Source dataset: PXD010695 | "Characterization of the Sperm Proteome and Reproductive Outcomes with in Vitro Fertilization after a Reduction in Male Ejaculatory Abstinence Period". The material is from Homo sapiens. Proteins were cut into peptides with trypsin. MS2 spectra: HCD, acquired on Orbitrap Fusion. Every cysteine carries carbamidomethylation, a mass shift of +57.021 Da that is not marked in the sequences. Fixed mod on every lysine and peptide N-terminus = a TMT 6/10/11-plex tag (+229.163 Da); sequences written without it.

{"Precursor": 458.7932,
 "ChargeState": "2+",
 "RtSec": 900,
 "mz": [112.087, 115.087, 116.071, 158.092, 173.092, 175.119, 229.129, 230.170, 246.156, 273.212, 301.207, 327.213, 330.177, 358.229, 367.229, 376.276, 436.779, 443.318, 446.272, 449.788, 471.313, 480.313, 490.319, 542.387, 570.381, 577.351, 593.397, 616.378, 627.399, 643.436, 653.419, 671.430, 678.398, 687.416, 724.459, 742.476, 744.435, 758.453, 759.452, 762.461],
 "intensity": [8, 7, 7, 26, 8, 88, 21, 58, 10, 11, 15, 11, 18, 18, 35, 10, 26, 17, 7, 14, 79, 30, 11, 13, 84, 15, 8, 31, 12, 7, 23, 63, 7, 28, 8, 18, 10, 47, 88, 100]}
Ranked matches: {"AGLVTAR": 0.99}
Calculated monoisotopic mass: 915.5705 Da
Source protein: Cilia- and flagella-associated protein 77 (CFAP77, Q6ZQR2)
Position in protein: 166-172
Species: Homo sapiens
Annotated peaks:
112.087 immonium R-NH3
158.092 y1-NH3
173.092 internal TA
175.119 y1
229.129 y2-NH3
230.170 tag ion
246.156 y2
273.212 a1
301.207 b1
330.177 y3-NH3
358.229 b2
443.318 a3
446.272 y4
449.788 precursor-H2O 2+
471.313 b3
542.387 a4
570.381 b4
616.378 y6
643.436 a5
653.419 b5-H2O
671.430 b5
724.459 b6-H2O